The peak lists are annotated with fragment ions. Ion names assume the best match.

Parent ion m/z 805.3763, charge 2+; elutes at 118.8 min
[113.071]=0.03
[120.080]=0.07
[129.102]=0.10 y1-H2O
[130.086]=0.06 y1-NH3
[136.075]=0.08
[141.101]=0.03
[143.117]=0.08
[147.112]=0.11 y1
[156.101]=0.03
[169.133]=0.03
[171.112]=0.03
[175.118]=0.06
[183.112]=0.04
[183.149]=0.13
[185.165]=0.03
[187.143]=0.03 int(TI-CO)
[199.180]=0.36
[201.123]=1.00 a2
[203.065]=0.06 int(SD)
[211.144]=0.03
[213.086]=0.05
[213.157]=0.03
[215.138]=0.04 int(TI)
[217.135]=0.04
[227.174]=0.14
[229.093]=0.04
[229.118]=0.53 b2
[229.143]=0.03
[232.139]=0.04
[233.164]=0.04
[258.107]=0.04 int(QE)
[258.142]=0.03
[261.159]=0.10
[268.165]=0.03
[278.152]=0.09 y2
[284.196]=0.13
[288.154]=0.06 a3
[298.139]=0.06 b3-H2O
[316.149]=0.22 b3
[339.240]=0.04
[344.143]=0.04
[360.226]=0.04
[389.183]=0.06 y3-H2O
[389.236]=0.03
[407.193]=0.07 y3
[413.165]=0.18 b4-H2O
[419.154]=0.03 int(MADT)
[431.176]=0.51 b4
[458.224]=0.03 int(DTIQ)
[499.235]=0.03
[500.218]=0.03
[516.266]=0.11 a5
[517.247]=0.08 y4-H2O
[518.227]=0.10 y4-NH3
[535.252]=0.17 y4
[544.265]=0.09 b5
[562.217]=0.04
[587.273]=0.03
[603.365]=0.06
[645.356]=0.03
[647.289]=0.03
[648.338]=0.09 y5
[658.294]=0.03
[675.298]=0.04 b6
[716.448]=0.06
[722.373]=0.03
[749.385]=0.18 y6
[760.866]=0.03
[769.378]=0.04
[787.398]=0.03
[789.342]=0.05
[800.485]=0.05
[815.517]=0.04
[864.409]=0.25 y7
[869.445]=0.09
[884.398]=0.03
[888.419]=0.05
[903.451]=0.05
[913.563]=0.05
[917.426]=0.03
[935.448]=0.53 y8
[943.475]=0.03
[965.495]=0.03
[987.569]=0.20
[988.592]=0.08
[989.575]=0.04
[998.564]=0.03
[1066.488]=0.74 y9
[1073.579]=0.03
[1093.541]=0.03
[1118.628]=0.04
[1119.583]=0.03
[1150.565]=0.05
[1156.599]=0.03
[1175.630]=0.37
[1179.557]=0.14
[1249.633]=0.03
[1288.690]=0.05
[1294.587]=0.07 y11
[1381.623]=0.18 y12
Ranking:
  DISDIMADTIQEMK, 0.99
PTMs: none
Chemical formula: C66H112N16O26S2
Error: +0.3 ppm
Intensity explained: 60%
Bond coverage: 12 of 13
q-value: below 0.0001
Source protein: Lipoprotein (BATR1942_13985, A0ABM5M0W3)
Position in protein: 167-180
Protein's organism: Bacillus atrophaeus
Neutral mass: 1608.738 Da

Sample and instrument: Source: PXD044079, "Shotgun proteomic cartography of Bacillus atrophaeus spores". organism=Bacillus atrophaeus ATCC 9372. Digestion protease: trypsin. Instrument of acquisition: Q Exactive HF.